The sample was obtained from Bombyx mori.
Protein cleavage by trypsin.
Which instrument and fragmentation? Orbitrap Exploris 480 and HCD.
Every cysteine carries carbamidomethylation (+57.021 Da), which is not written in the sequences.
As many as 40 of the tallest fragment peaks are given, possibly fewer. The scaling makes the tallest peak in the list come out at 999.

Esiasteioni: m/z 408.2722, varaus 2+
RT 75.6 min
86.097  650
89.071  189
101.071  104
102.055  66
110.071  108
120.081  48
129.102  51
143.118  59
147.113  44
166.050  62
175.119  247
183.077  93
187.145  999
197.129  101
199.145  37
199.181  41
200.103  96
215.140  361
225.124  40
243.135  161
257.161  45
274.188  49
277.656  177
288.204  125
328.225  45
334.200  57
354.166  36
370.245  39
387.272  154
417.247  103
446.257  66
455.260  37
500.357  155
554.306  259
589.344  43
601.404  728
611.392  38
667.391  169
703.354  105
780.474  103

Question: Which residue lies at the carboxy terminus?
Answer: Arginine, i.e. R.

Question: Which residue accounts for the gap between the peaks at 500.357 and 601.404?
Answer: The gap is 101.047, which matches threonine (T), residue mass 101.048.

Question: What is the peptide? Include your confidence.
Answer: TLTLLVR
Probability: 99%

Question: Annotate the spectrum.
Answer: 175.119 [y1 +R], 274.188 [y2 +V], 387.272 [y3 +L], 500.357 [y4 +L], 601.404 [y5 +T], 215.140 [b2 +TL], 257.161 [y2-NH3], 370.245 [y3-NH3], 197.129 [b2-H2O], 187.145 [a2], 328.225 [int(LTL)], 86.097 [Imm-L/I]
Likely interfering peptide: AQLELLHELR (3+, m/z 407.90): 200.103 [b2], 288.204 [y2], 417.247 [y3], 554.306 [y4], 667.391 [y5], 780.474 [y6]